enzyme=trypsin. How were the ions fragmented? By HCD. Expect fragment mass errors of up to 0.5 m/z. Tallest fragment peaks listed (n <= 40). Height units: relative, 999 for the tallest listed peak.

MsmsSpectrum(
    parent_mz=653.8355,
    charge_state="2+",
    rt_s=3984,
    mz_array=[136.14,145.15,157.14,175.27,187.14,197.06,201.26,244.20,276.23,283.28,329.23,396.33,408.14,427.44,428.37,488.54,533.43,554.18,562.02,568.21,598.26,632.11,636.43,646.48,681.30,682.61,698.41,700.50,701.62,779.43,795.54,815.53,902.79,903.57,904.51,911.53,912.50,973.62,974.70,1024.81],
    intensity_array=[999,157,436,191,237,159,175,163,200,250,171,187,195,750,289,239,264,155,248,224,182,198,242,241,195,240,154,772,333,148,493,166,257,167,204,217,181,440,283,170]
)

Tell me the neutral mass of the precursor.
Result 1305.656 Da; calc: (m/z − 1.00728) × 2.

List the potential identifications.
LGYASDPDLSLR (very high, 99%)

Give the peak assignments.
175.27: y1 +R
488.54: y4 +LSL
700.50: y6 +PD
815.53: y7 +D
902.79: y8 +S
973.62: y9 +A
157.14: y1-H2O
682.61: y6-H2O
136.14: Y immonium
701.62: y6 13C
974.70: y9 13C

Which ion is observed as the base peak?
The ion Y immonium gives the peak at m/z 136.14; it corresponds to the immonium ion of tyrosine.

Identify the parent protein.
Metalloprotease, putative (DR_0617, Q9RWP9), residues 315 to 326.

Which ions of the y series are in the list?
y1, y4, y6, y7, y8 and y9.

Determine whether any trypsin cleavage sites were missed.
The peptide contains none.